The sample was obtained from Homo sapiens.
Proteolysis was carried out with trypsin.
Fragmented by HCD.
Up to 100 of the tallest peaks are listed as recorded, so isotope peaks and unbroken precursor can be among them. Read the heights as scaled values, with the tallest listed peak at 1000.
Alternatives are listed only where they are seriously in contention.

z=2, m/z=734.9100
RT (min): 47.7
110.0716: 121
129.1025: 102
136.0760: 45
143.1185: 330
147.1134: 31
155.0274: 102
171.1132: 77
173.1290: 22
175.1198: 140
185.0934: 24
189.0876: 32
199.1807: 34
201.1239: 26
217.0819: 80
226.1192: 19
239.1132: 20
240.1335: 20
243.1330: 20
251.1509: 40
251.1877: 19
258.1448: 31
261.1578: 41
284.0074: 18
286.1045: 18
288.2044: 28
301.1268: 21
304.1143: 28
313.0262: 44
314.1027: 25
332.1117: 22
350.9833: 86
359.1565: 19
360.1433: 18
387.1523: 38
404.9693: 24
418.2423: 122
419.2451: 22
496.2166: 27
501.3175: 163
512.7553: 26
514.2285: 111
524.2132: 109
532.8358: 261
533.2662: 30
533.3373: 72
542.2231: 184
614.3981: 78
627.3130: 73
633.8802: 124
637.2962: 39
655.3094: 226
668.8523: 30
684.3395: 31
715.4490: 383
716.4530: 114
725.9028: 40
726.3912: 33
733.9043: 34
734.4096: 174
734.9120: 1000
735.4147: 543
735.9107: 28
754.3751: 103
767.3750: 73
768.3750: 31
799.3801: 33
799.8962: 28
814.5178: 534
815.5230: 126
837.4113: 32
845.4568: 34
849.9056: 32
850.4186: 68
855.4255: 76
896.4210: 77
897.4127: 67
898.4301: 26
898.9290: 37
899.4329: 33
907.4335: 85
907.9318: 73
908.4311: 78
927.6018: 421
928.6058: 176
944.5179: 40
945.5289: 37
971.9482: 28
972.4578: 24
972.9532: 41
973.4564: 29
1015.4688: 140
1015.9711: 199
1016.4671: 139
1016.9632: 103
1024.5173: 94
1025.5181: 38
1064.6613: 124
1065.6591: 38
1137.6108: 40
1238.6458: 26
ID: SDTTHLVTLGGVLR
ID confidence: 99%
Alternatives: none
PTMs: none; Elemental formula: C63H109N19O21; Calculated mass: 1467.8045 Da; Precursor mass error: +0.6 ppm; Matched intensity: 67%; Protein match: Kelch-like protein 13 (KLHL13, Q9P2N7); Taxon: Homo sapiens; Order not fixed by the main ion series: S1-D2, G10-V12
Fragment assignments: 175.1198 y1 +R, 288.2044 y2 +L, 501.3175 y5 +GGV, 614.3981 y6 +L, 715.4490 y7 +T, 814.5178 y8 +V, 927.6018 y9 +L, 1064.6613 y10 +H, 532.8358 y10 2+, 633.8802 y12 2+ +TT, 304.1143 b3 +SDT, 542.2231 b5 +TH, 655.3094 b6 +L, 754.3751 b7 +V, 855.4255 b8 +T, 286.1045 b3-H2O, 387.1523 b4-H2O, 524.2132 b5-H2O, 637.2962 b6-H2O, 837.4113 b8-H2O, 514.2285 a5, 627.3130 a6, 725.9028 parent-H2O 2+, 734.9120 parent 2+, 143.1185 LG-CO internal, 171.1132 LG internal, 173.1290 VT-CO internal, 189.0876 DT-CO internal, 201.1239 VT internal, 217.0819 DT internal, 239.1132 TH internal, 251.1509 HL internal, 110.0716 immonium H, 533.3373 y10 2+ iso1, 716.4530 y7 iso1, 735.4147 parent 2+ iso1, 735.9107 parent 2+ iso2, 815.5230 y8 iso1, 928.6058 y9 iso1, 1065.6591 y10 iso1